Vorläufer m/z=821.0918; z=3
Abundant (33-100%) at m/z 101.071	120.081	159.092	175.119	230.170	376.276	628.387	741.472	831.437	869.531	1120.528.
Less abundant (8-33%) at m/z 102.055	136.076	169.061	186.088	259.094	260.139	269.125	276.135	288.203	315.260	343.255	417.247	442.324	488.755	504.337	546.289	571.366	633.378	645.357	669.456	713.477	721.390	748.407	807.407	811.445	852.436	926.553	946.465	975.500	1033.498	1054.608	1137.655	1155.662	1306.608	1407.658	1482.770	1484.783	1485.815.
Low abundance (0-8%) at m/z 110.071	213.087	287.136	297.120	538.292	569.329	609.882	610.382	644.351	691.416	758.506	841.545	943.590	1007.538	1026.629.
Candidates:
  (+229.16)-LVEGLQGQTWSSDWVEELR | 0.99
Mods: a TMT 6/10/11-plex tag on the N-terminus
Theoretical neutral mass: 2460.2488 Da
Intensity explained: 71%
Protein: 2-hydroxyacyl-CoA lyase 2 (Ilvbl, A6K931)
Residues: 445-463
Residues the ladder does not order: none
Explained peaks: 101.071 = immonium Q, 102.055 = immonium E, 159.092 = immonium W, 175.119 = y1, 186.088 = int(QG), 230.170 = intact tag, 259.094 = int(EE), 269.125 = int(GQT-H2O), 287.136 = int(GQT), 288.203 = y2, 315.260 = a1, 343.255 = b1, 417.247 = y3, 442.324 = b2, 546.289 = y4, 571.366 = b3, 610.382 = b4-H2O, 628.387 = b4, 645.357 = y5, 713.477 = a5, 741.472 = b5, 831.437 = y6, 869.531 = b6, 926.553 = b7, 946.465 = y7, 1033.498 = y8, 1054.608 = b8, 1120.528 = y9, 1137.655 = b9-H2O, 1155.662 = b9, 1306.608 = y10, 1407.658 = y11

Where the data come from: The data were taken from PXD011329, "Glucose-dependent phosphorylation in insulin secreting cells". Taxon: Rattus norvegicus. The sample: strain: INS-1E; material: cell lysate; medium: Krebs-Ringer bicarbonate HEPES buffer; extract: TiO2 phosphopeptide-enriched; multiplexed conditions: high glucose 16.7 mM and low glucose 2.5 mM at 5, 30 and 60 min. The proteins had been digested by trypsin. The mass spectrometer used for acquisition was LTQ Orbitrap Elite.